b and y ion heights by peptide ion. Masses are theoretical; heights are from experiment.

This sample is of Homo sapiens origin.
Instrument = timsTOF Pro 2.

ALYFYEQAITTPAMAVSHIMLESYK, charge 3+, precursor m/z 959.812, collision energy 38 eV
348.192 ... 51 "b3"
495.260 ... 59 "b4"
658.324 ... 6 "b5"
770.375 ... 43 "y6"
787.366 ... 100 "b6"
788.897 ... 54 "y14++"
889.944 ... 87 "y16++"
915.425 ... 38 "b7"
946.486 ... 50 "y17++"
982.005 ... 35 "y18++"
986.462 ... 32 "b8"
1046.034 ... 63 "y19++"
1099.546 ... 33 "b9"
1110.556 ... 42 "y20++"
1192.087 ... 78 "y21++"
1206.619 ... 29 "y10"
1265.621 ... 44 "y22++"
1277.656 ... 16 "y11"

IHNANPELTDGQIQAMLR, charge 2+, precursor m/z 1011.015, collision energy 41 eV
251.150 ... 100 "b2"
436.230 ... 34 "b4"
550.273 ... 73 "b5"
618.339 ... 19 "y5"
776.369 ... 89 "b7"
916.503 ... 89 "y8"
1031.530 ... 33 "y9"
1105.527 ... 38 "b10"
1245.662 ... 78 "y11"
1403.691 ... 30 "b13"
1471.757 ... 84 "y13"

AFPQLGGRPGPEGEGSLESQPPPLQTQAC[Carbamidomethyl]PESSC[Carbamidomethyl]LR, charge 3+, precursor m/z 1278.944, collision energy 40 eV
827.452 ... 68 "b8"
848.393 ... 64 "y7"
920.938 ... 21 "y16++"
1046.508 ... 100 "b21++"
1200.103 ... 45 "b24++"
1221.573 ... 9 "y22++"
1308.567 ... 62 "y11"
1436.626 ... 9 "y12"
1504.690 ... 38 "y28++"

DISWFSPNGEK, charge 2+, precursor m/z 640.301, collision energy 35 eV
316.150 ... 80 "b3"
333.177 ... 28 "y3"
447.220 ... 43 "y4"
544.273 ... 89 "y5"
631.305 ... 60 "y6"
778.373 ... 100 "y7"
964.452 ... 74 "y8"
1051.484 ... 88 "y9"

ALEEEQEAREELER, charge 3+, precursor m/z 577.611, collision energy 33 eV
304.162 ... 59 "y2"
417.246 ... 48 "y3"
451.738 ... 42 "y7++"
528.751 ... 23 "b9++"
580.289 ... 81 "y9++"
644.810 ... 78 "y10++"
675.331 ... 29 "y5"
709.331 ... 75 "y11++"
773.853 ... 100 "y12++"

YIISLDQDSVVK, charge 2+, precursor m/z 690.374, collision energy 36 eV
277.155 ... 100 "b2"
390.239 ... 56 "b3"
477.271 ... 29 "b4"
547.309 ... 67 "y5"
675.367 ... 60 "y6"
790.394 ... 11 "y7"
903.478 ... 23 "y8"
990.510 ... 70 "y9"
1103.594 ... 73 "y10"

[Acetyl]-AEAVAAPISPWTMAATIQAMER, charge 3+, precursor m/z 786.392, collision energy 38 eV
243.098 ... 60 "b2"
314.135 ... 85 "b3"
413.203 ... 80 "b4"
435.202 ... 71 "y3"
484.240 ... 83 "b5"
506.239 ... 77 "y4"
555.277 ... 64 "b6"
634.298 ... 79 "y5"
747.382 ... 13 "y6"
753.366 ... 91 "y13++"
796.882 ... 84 "y14++"
848.429 ... 14 "y7"
919.467 ... 37 "y8"
937.469 ... 75 "y17++"
949.499 ... 100 "b10"
990.504 ... 24 "y9"
1121.544 ... 59 "y10"
1122.561 ... 26 "y21++"
1135.578 ... 31 "b11"
1222.592 ... 25 "y11"
1505.724 ... 85 "y13"

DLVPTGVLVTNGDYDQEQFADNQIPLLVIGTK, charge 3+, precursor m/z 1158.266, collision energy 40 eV
229.118 ... 70 "b2"
305.182 ... 68 "y3"
328.187 ... 44 "b3"
418.266 ... 51 "y4"
517.334 ... 53 "y5"
526.287 ... 39 "b5"
583.309 ... 43 "b6"
598.374 ... 76 "y11++"
630.419 ... 27 "y6"
682.377 ... 83 "b7"
691.406 ... 52 "y13++"
743.503 ... 40 "y7"
764.940 ... 67 "y14++"
795.461 ... 38 "b8"
828.970 ... 38 "y15++"
840.555 ... 100 "y8"
893.491 ... 49 "y16++"
894.529 ... 48 "b9"
953.639 ... 41 "y9"
995.577 ... 15 "b10"
1166.642 ... 7 "b12"
1182.589 ... 59 "y21++"
1195.741 ... 32 "y11"
1239.611 ... 46 "y22++"
1290.135 ... 49 "y23++"
1310.768 ... 32 "y12"
1339.669 ... 26 "y24++"
1381.805 ... 36 "y13"
1396.211 ... 56 "y25++"
1445.745 ... 37 "y26++"
1573.306 ... 53 "y29++"

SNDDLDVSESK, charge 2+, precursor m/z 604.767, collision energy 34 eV
234.145 ... 100 "y2"
317.109 ... 58 "b3"
363.187 ... 34 "y3"
432.136 ... 35 "b4"
450.219 ... 54 "y4"
545.220 ... 66 "b5"
549.288 ... 60 "y5"
660.247 ... 35 "b6"
664.315 ... 88 "y6"
777.399 ... 94 "y7"
892.426 ... 40 "y8"
1007.453 ... 44 "y9"

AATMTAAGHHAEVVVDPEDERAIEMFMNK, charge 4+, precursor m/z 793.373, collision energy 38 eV
244.129 ... 50 "b3"
261.156 ... 100 "y2"
392.196 ... 53 "y3"
475.219 ... 64 "b10++"
539.265 ... 59 "y4"
547.254 ... 51 "b6"
570.289 ... 75 "y9++"
618.292 ... 23 "b7"
624.793 ... 34 "b13++"
634.810 ... 29 "y10++"
670.305 ... 52 "y5"
674.327 ... 31 "b14++"
723.862 ... 70 "b15++"
805.371 ... 71 "y13++"
812.372 ... 41 "b9"
829.901 ... 75 "b17++"
862.885 ... 66 "y14++"
912.419 ... 56 "y15++"
912.432 ... 18 "y7"
961.953 ... 70 "y16++"
1011.487 ... 85 "y17++"
1076.008 ... 39 "y18++"
1111.527 ... 64 "y19++"
1180.057 ... 50 "y20++"
1277.097 ... 45 "y22++"
1312.615 ... 18 "y23++"
1609.735 ... 34 "y13"

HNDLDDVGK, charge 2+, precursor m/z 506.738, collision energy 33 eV
252.109 ... 58 "b2"
303.203 ... 50 "y3"
367.136 ... 71 "b3"
418.230 ... 53 "y4"
480.220 ... 19 "b4"
533.257 ... 43 "y5"
595.247 ... 80 "b5"
646.341 ... 100 "y6"
710.274 ... 58 "b6"
761.368 ... 43 "y7"
875.411 ... 17 "y8"